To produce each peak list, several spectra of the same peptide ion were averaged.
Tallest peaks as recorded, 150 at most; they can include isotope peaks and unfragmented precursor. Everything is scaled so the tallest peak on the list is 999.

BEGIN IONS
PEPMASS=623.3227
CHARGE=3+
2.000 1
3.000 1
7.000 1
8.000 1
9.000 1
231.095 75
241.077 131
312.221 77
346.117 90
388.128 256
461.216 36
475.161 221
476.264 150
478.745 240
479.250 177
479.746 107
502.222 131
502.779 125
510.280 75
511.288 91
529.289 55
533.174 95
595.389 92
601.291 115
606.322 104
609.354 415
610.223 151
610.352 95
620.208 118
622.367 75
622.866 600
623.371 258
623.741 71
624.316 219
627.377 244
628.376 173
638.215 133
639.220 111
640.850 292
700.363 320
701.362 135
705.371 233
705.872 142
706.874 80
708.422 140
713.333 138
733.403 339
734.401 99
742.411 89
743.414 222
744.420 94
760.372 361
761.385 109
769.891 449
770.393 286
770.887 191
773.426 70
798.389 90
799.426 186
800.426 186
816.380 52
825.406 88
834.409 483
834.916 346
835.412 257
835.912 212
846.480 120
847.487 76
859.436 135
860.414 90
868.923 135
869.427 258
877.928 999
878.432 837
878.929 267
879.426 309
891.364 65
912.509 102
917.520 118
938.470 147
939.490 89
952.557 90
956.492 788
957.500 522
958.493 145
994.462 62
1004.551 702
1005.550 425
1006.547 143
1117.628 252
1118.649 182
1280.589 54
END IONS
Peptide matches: {"ISEEEYISAIKEEISK": 0.99}
Modified residues: none | Chemical formula: C82H134N18O31 | Order not fixed by the main ion series: K11-E12, E13-K16
Fragment matches: 346.117 -> internal-SEE; 388.128 -> internal-EEE; 475.161 -> internal-SEEE; 476.264 -> y4; 502.779 -> y9(2+); 640.850 -> y11(2+); 705.371 -> y12(2+); 705.872 -> y12(2+) isotope; 733.403 -> y6; 734.401 -> y6 isotope; 769.891 -> y13(2+); 770.393 -> y13(2+) isotope; 770.887 -> y13(2+) 2nd isotope; 825.406 -> y14-18(2+); 834.409 -> y14(2+); 834.916 -> y14(2+) isotope; 835.412 -> y14(2+) 2nd isotope; 835.912 -> y14(2+) 3rd isotope; 846.480 -> y7; 847.487 -> y7 isotope; 868.923 -> y15-18(2+); 869.427 -> y15-18(2+) isotope; 877.928 -> y15(2+); 878.432 -> y15(2+) isotope; 878.929 -> y15(2+) 2nd isotope; 879.426 -> y15(2+) 3rd isotope; 917.520 -> y8; 1004.551 -> y9; 1005.550 -> y9 isotope; 1006.547 -> y9 2nd isotope; 1117.628 -> y10; 1118.649 -> y10 isotope

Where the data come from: The biological material was derived from Zea mays. Fragmentation by CID.